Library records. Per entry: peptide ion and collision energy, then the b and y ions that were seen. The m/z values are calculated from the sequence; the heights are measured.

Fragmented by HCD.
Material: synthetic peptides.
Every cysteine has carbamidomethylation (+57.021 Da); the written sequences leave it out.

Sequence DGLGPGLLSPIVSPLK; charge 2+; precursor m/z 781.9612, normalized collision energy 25
147.1128; 2 [y1] | 173.0557; 1 [b2] |
286.1397; 9 [b3] | 343.1612; 13 [b4] |
357.2496; 10 [y3] | 440.2140; 5 [b5] |
444.2816; 21 [y4] | 497.2354; 4 [b6] |
543.3501; 4 [y5] | 610.3195; 20 [b7] |
610.8843; 100 [y12^2+] | 639.3950; 73 [y13^2+] |
695.9371; 10 [y14^2+] | 723.4036; 14 [b8] |
753.4869; 29 [y7] | 810.4356; 7 [b9] |
840.5189; 57 [y8] | 953.6030; 64 [y9] |
1020.5724; 1 [b11] | 1066.6870; 9 [y10] |
1119.6409; 4 [b12] | 1123.7085; 8 [y11] |
1206.6729; 2 [b13] | 1220.7612; 27 [y12] |
1277.7827; 14 [y13]

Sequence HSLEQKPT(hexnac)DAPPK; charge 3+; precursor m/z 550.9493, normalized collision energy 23
147.1128; 3 [y1] | 225.0982; 32 [b2] |
244.1656; 11 [y2] | 338.1823; 6 [b3] |
341.2183; 28 [y3] | 362.1928; 9 [b6^2+] |
410.7192; 1 [b7^2+] | 412.2554; 100 [y4] |
464.7347; 8 [y7^2+] | 467.2249; 28 [b4] |
527.2824; 2 [y5] | 528.7822; 2 [y8^2+] |
592.8115; 11 [y9^2+] | 595.2834; 25 [b5] |
620.2962; 38 [b9^2+] | 657.3328; 4 [y10^2+] |
704.3412; 2 [b11^2+] | 713.8748; 26 [y11^2+] |
723.3784; 29 [b6] | 757.3909; 40 [y12^2+] |
928.4622; 20 [y7]

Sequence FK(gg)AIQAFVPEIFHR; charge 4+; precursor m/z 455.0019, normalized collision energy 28
175.1190; 3 [y1] | 266.8134; 2 [y6^3+] |
287.6710; 2 [b4^2+] | 312.1779; 3 [y2] |
351.1901; 1 [y5^2+] | 351.7003; 6 [b5^2+] |
387.2189; 2 [b6^2+] | 390.2136; 5 [b2] |
399.7165; 100 [y6^2+] | 449.2507; 14 [y7^2+] |
459.2463; 11 [y3] | 461.2507; 12 [b3] |
522.7849; 3 [y8^2+] | 558.3035; 4 [y9^2+] |
558.8137; 2 [b9^2+] | 572.3303; 14 [y4] |
574.3348; 19 [b4] | 701.3729; 10 [y5] |
702.3933; 9 [b5] | 773.4304; 7 [b6] |
798.4257; 55 [y6] | 897.4941; 3 [y7] |
920.4988; 2 [b7]

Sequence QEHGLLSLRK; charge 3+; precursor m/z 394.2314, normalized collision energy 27
147.1128; 3 [y1] | 208.6526; 2 [y3^2+] |
252.1686; 14 [y4^2+] | 258.1085; 1 [b2] |
283.1401; 2 [b5^2+] | 303.2139; 6 [y2] |
308.7107; 13 [y5^2+] | 365.2527; 2 [y6^2+] |
393.7634; 10 [y7^2+] | 416.2980; 20 [y3] |
452.1888; 4 [b4] | 462.2929; 21 [y8^2+] |
503.3300; 100 [y4] | 526.8142; 3 [y9^2+] |
565.2729; 9 [b5] | 616.4141; 26 [y5] |
729.4981; 2 [y6] | 786.5196; 5 [y7]

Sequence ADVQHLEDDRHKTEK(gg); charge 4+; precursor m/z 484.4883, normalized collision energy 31
187.0713; 52 [b2] | 261.1557; 13 [y1] |
286.1397; 8 [b3] | 390.1983; 5 [y2] |
456.7541; 7 [y6^2+] | 482.2358; 4 [b12^3+] |
491.2460; 8 [y3] | 507.9183; 25 [y11^3+] |
514.2676; 47 [y7^2+] | 550.6046; 10 [y12^3+] |
551.2573; 10 [b5] | 571.7811; 9 [y8^2+] |
583.6273; 38 [y13^3+] | 621.9697; 100 [y14^3+] |
636.3024; 20 [y9^2+] | 664.3413; 35 [b6] |
692.8444; 27 [y10^2+] | 722.8500; 8 [b12^2+] |
761.3738; 62 [y11^2+] | 793.3839; 4 [b7] |
825.4031; 6 [y12^2+] | 837.8951; 8 [b14^2+] |
908.4108; 14 [b8]

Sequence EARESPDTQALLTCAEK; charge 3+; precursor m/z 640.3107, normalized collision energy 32
147.1128; 11 [y1] | 201.0870; 3 [b2] |
276.1554; 8 [y2] | 287.1350; 1 [b5^2+] |
335.6614; 4 [b6^2+] | 347.1925; 15 [y3] |
357.1881; 3 [b3] | 361.1811; 2 [y6^2+] |
393.1748; 5 [b7^2+] | 443.6987; 31 [b8^2+] |
486.2307; 5 [b4] | 507.2232; 29 [y4] |
507.7280; 26 [b9^2+] | 543.2465; 34 [b10^2+] |
573.2627; 33 [b5] | 599.7886; 3 [b11^2+] |
608.2708; 88 [y5] | 670.3155; 2 [b6] |
721.3549; 100 [y6] | 785.3424; 72 [b7] |
834.4390; 73 [y7] | 886.3901; 29 [b8] |
905.4761; 60 [y8] | 1014.4487; 14 [b9] |
1033.5347; 8 [y9] | 1085.4858; 31 [b10] |
1134.5823; 2 [y10] | 1198.5698; 9 [b11]